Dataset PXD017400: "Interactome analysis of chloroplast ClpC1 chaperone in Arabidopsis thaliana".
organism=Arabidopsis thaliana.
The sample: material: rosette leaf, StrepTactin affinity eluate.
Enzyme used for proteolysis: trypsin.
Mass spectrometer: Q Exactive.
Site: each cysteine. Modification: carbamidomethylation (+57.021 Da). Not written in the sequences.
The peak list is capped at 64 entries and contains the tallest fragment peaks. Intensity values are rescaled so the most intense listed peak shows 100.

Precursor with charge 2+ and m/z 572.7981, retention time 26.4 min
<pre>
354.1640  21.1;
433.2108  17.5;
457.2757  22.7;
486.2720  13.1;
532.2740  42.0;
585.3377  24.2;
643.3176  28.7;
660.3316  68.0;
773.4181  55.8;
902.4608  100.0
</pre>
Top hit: EIELQVT[Formyl]ER, probable, 85%
PTMs: formylation on T7 | Elemental formula: C48H81N13O19 | Monoisotopic mass: 1143.5772 Da | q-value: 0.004 | Precursor neutral mass: 1143.582 Da | Stretches of unproven order: E1-I2, V6-R9
Peaks accounted for:
532.2740  y4
660.3316  y5
773.4181  y6
902.4608  y7
354.1640  b3-H2O